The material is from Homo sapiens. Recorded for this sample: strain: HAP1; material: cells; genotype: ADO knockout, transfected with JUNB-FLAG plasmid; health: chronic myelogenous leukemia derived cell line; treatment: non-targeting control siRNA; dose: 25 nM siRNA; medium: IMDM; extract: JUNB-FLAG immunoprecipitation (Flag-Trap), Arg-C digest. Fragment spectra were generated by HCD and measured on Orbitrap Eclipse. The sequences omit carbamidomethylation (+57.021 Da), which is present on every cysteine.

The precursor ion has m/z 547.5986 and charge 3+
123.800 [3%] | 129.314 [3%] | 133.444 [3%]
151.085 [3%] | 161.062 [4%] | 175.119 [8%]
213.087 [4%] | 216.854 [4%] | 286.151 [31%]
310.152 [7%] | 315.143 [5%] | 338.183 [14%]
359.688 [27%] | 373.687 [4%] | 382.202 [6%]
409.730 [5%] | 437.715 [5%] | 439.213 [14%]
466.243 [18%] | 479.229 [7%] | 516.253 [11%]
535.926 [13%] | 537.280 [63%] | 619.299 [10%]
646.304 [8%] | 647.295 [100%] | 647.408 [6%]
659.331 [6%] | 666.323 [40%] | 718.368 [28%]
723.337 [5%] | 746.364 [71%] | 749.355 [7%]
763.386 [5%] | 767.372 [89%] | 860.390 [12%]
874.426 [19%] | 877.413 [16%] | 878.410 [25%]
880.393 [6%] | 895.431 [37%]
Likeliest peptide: SQRSGMVQTEAQYR (confidence 0.99)
Molecular formula: C66H109N23O24S; Theoretical neutral mass: 1639.7737 Da; Protein match: Tyrosine-protein phosphatase non-receptor type 11 (PTPN11, Q06124); Protein positions: 499-512; Organism: Homo sapiens; Precursor neutral mass: 1639.774 Da; Residues the ladder does not order: S1-G5
Interpreted peaks:
175.12	y1
315.14	b6-H2O 2+
338.18	y2
373.69	b7 2+
437.72	b8 2+
439.21	y7-H2O 2+
466.24	y3
479.23	b9-H2O 2+
516.25	b5
537.28	y4
619.30	a6
647.30	b6
666.32	y5
718.37	a7
746.36	b7
749.36	y6-H2O
767.37	y6
874.43	b8
877.41	y7-H2O
878.41	y7-NH3
895.43	y7